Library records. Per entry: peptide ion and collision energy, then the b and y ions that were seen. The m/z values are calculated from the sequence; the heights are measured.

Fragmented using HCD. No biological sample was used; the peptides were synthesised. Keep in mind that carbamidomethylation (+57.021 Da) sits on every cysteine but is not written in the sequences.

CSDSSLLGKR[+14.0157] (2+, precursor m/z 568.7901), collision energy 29
189.135=27 = y1+
248.070=34 = b2+
317.230=6 = y2+
344.229=2 = y6++
363.097=35 = b3+
374.251=61 = y3+
387.745=18 = y7++
445.259=17 = y8++
450.129=14 = b4+
487.335=62 = y4+
488.775=19 = y9++
537.161=7 = b5+
600.419=38 = y5+
650.245=9 = b6+
687.451=54 = y6+
763.329=3 = b7+
774.483=73 = y7+
889.510=100 = y8+
976.542=36 = y9+

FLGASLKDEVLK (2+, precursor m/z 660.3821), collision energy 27
147.113=22 = y1+
260.197=16 = y2+
261.160=25 = b2+
318.181=17 = b3+
359.265=4 = y3+
389.218=6 = b4+
422.761=2 = y7++
466.277=4 = y8++
476.250=2 = b5+
488.308=10 = y4+
501.795=7 = y9++
530.306=82 = y10++
586.848=41 = y11++
589.334=4 = b6+
603.335=10 = y5+
731.430=18 = y6+
832.456=9 = b8+
844.514=15 = y7+
931.546=36 = y8+
961.499=10 = b9+
1002.583=9 = y9+
1059.604=100 = y10+
1172.688=6 = y11+
1173.651=22 = b11+

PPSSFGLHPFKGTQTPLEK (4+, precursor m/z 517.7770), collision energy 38
147.113=61 = y1+
195.113=18 = b2+
243.650=16 = y4++
276.155=40 = y2+
282.145=9 = b3+
294.174=5 = y5++
358.203=10 = y6++
369.177=8 = b4+
389.239=18 = y3+
399.213=4 = b11+++
412.208=26 = b8++
486.292=100 = y4+
501.285=19 = y9++
528.272=4 = b15+++
534.269=10 = b10++
560.623=4 = b16+++
573.267=23 = b6+
574.819=11 = y10++
587.340=31 = y5+
596.321=6 = y16+++
598.317=8 = b11++
623.346=41 = y11++
625.332=7 = y17+++
641.332=8 = b18+++
677.351=5 = b13++
686.351=64 = b7+
691.875=16 = y12++
715.398=11 = y6+
741.380=6 = b14++
776.928=14 = y14++
791.904=6 = b15++
816.446=6 = y7+
823.410=33 = b8+
840.431=6 = b16++
850.462=11 = y15++
873.468=41 = y8+
893.978=15 = y16++
937.494=20 = y17++
1001.563=32 = y9+
1148.631=15 = y10+
1245.684=37 = y11+

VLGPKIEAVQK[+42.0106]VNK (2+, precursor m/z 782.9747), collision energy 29
147.113=10 = y1+
213.160=9 = b2+
261.156=46 = y2+
270.181=8 = b3+
360.224=23 = y3+
495.329=4 = b5+
530.330=13 = y4+
599.861=4 = y10++
603.366=46 = b11++
608.413=17 = b6+
648.388=43 = y11++
652.900=3 = b12++
658.388=12 = y5+
676.898=100 = y12++
733.440=36 = y13++
737.456=9 = b7+
757.457=10 = y6+
808.493=12 = b8+
828.494=21 = y7+
907.561=22 = b9+
957.536=46 = y8+
1035.620=25 = b10+
1070.620=34 = y9+
1198.715=5 = y10+
1205.725=24 = b11+
1304.794=22 = b12+
1352.790=16 = y12+
1418.837=4 = b13+

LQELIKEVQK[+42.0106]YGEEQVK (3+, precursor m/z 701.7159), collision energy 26
147.113=5 = y1+
242.150=25 = b2+
371.193=14 = b3+
426.709=3 = y7++
484.277=4 = b4+
503.282=2 = y4+
511.761=3 = y8++
575.791=1 = y9++
597.361=1 = b5+
626.369=8 = b10++
632.325=1 = y5+
689.346=21 = y6+
753.894=15 = y12++
810.436=18 = y13++
852.410=18 = y7+
854.498=2 = b7+
866.978=30 = y14++
931.499=100 = y15++
953.567=4 = b8+
995.528=5 = y16++
1022.515=9 = y8+
1081.625=3 = b9+
1150.574=3 = y9+
1251.731=1 = b10+
1378.685=1 = y11+

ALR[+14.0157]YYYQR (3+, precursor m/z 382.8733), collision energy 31
175.119=42 = y1+
178.126=4 = b3++
185.128=5 = b2+
233.624=2 = y3++
259.658=1 = b4++
303.178=53 = y2+
355.245=29 = b3+
466.241=100 = y3+
481.746=69 = y6++
518.309=18 = b4+
538.288=93 = y7++
629.304=22 = y4+
681.372=15 = b5+
792.367=16 = y5+

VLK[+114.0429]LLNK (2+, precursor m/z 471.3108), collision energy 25
147.113=11 = y1+
213.160=32 = b2+
261.156=24 = y2+
365.235=12 = y5++
374.240=13 = y3+
421.777=35 = y6++
455.298=19 = b3+
487.324=30 = y4+
568.382=7 = b4+
681.466=10 = b5+
729.462=100 = y5+
795.509=5 = b6+
842.546=22 = y6+

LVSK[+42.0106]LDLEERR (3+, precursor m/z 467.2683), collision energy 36
166.114=2 = y2++
175.119=28 = y1+
213.160=10 = b2+
230.635=7 = y3++
331.220=12 = y2+
351.698=43 = y5++
409.212=6 = y6++
460.263=5 = y3+
465.754=17 = y7++
550.807=9 = y8++
589.305=3 = y4+
594.323=100 = y9++
643.857=25 = y10++
702.389=7 = y5+
817.416=5 = y6+
930.500=5 = y7+

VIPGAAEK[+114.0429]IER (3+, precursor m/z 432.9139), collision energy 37
175.119=50 = y1+
209.126=1 = y3++
213.160=22 = b2+
304.162=42 = y2+
330.195=1 = y4++
394.717=2 = y5++
417.246=56 = y3+
430.235=4 = y6++
465.754=4 = y7++
494.265=2 = y8++
542.791=16 = y9++
659.383=34 = y4+
788.426=28 = y5+
859.463=37 = y6+
930.500=37 = y7+
987.522=100 = y8+

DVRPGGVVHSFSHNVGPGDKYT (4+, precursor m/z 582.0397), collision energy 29
120.066=12 = y1+
283.129=6 = y2+
340.666=7 = y6++
369.177=2 = y7++
371.204=2 = b3+
411.224=3 = y3+
459.234=19 = b13+++
497.248=64 = b14+++
502.767=4 = b10++
515.908=3 = y14+++
530.271=14 = b15+++
549.278=16 = b16+++
576.301=8 = b11++
582.299=100 = b6+
583.272=3 = y5+
600.636=4 = b18+++
600.960=2 = y17+++
619.817=5 = b12++
638.978=6 = b19+++
680.325=15 = y6+
681.368=11 = b7+
681.677=6 = b20+++
688.347=13 = b13++
704.828=5 = y13++
736.031=1 = b21+++
737.346=27 = y7+
745.368=11 = b14++
773.358=3 = y14++
780.436=14 = b8+
794.903=5 = b15++
823.413=6 = b16++
836.415=4 = y8+
957.964=2 = b19++

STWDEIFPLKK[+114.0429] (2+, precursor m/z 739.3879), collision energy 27
189.087=6 = b2+
261.156=15 = y1+
375.166=3 = b3+
389.251=16 = y2+
490.193=14 = b4+
502.335=5 = y3+
599.388=99 = y4+
619.236=24 = b5+
645.348=18 = y9++
732.320=17 = b6+
746.456=100 = y5+
859.540=32 = y6+
879.388=6 = b7+
988.583=23 = y7+
1089.525=3 = b9+
1103.609=36 = y8+
1289.689=9 = y9+

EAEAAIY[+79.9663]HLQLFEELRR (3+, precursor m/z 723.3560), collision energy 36
175.119=71 = y1+
201.087=61 = b2+
222.656=12 = y3++
330.130=10 = b3+
545.804=15 = y8++
573.347=12 = y4+
602.346=43 = y9++
670.875=100 = y10++
792.390=69 = y11++
848.932=40 = y12++
849.458=36 = y6+
884.451=66 = y13++
919.969=15 = y14++
1090.600=14 = y8+